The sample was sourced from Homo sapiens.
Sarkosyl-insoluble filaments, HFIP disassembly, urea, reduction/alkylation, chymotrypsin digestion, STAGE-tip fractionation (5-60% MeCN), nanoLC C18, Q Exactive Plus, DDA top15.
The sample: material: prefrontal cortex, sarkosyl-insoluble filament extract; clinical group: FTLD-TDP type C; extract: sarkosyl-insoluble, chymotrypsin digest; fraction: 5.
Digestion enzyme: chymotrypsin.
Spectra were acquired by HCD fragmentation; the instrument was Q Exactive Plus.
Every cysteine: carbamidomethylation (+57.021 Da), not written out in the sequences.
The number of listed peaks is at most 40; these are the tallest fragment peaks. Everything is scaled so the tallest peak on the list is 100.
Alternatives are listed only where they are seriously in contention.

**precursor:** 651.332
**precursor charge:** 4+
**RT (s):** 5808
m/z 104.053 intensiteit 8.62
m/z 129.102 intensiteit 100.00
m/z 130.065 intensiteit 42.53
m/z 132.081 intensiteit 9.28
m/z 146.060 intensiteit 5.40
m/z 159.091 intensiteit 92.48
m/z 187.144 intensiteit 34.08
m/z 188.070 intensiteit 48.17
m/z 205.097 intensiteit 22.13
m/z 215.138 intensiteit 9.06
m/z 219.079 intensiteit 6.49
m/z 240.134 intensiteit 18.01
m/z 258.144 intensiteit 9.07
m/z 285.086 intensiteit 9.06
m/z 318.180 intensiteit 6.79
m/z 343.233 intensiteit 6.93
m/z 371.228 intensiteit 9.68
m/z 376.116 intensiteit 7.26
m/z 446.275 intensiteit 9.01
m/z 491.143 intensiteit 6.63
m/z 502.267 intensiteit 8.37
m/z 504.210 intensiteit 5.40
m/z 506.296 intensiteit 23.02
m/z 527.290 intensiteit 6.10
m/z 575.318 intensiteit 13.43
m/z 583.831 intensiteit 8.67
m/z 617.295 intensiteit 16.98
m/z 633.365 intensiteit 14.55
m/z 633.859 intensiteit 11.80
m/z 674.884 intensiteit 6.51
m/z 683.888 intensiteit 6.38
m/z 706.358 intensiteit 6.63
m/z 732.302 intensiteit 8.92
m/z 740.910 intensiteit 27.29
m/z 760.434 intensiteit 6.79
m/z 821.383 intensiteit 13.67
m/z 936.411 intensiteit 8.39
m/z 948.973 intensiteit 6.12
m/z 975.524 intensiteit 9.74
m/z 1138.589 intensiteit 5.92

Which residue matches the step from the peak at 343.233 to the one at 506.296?
Observed 163.063, residue mass 163.063, matched to tyrosine (Y).

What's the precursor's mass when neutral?
2601.299 Da; that is (m/z − 1.00728) times 4.

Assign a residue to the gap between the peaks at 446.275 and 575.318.
With a residue mass of 129.043, glutamate (E) matches the gap of 129.043.

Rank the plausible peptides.
TLKYPIEHGIITNWDDMEKIW
Assignment confidence: 0.99
Other possibilities: -

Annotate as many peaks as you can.
mz,ion
104.053,imm(M)
159.091,imm(W)
187.144,a2
205.097,y1
215.138,b2
240.134,int EK-H2O
258.144,int EK
318.180,y2
343.233,b3
371.228,int EKI
376.116,int DME
446.275,y3
491.143,int DDME
502.267,int MEKI
504.210,int DMEK
506.296,b4
575.318,y4
633.365,b11 2+
674.884,b12-H2O 2+
683.888,b12 2+
706.358,y5
740.910,b13 2+
821.383,y6
936.411,y7
948.973,b16 2+

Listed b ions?
b2, b3, b4, b11, b12, b13 and b16.

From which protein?
Actin, alpha skeletal muscle (ACTA1, P68133), residues 68 to 88; number of other genes with the same peptide: 3.

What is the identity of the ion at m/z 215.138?
The peak at m/z 215.138 is assigned to b2, which represents the first 2 residues (TL), charge 1+.

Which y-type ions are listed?
y1, y2, y3, y4, y5, y6 and y7.